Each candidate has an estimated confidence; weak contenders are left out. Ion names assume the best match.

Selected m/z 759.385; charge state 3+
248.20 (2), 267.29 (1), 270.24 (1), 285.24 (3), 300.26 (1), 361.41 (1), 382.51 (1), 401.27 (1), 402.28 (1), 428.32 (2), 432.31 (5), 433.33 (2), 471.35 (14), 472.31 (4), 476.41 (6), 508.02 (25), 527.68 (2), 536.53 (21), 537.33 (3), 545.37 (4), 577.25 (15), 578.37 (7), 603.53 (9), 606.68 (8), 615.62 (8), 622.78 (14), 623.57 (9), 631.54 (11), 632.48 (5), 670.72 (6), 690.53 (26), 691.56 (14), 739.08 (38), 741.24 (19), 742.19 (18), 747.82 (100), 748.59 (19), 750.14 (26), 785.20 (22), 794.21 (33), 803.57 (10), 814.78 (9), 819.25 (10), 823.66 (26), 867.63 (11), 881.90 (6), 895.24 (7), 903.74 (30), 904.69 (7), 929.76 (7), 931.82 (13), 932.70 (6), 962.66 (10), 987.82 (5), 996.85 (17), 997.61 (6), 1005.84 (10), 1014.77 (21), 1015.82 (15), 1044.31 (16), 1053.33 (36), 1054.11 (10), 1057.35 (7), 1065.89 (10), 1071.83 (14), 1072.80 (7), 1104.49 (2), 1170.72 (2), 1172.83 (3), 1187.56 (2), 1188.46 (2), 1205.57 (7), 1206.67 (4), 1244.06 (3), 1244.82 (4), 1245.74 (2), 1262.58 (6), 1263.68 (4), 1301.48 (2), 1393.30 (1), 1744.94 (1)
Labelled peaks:
y2 +TK	248.20
y3 +I	361.41
y4 +D	476.41
y5 +T	577.25
y6 +L	690.53
y7 +I	803.57
y9 +PN	1014.77
y9 2+	508.02
y10 +G	1071.83
y10 2+	536.53
y11 +T	1172.83
y12 2+ +G	615.62
y15 2+ +GPD	750.14
y16 2+ +F	823.66
y17 2+ +C[Carbamidomethyl]	903.74
y18 2+ +W	996.85
y19 2+ +I	1053.33
b2 +[Carbamyl]-KI	285.24
b3 +W	471.35
b4 +C[Carbamidomethyl]	631.54
b9	1104.49
b10 +T	1205.57
b10 2+	603.53
b11 +G	1262.58
b14 2+ +PNI	794.21
b19 2+	1065.89
y12-H2O 2+	606.68
y15-H2O 2+	741.24
y16-H2O 2+	814.78
y18-H2O 2+	987.82
y19-H2O 2+	1044.31
b11-H2O	1244.82
b14-H2O 2+	785.20
b3 isotope	472.31
y5 isotope	578.37
b4 isotope	632.48
y6 isotope	691.56
y9 isotope	1015.82
y10 isotope	1072.80
b10 isotope	1206.67
b11-H2O isotope	1245.74
b11 isotope	1263.68
First choice: [Carbamyl]-KIWC[Carbamidomethyl]FGPDGTGPNILTDITK
Posterior probability: 55%
Close rivals: K[Carbamyl]IWC[Carbamidomethyl]FGPDGTGPNILTDITK [35%]
Localization is not certain.

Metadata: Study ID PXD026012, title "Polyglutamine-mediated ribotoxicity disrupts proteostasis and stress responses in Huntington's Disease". Organisms in this study: Homo sapiens and Mus musculus. Sample details: method: CID, ion trap MS/MS peak list (MaxQuant). Enzyme: trypsin. The fragment scans are low resolution (about ±0.5 m/z).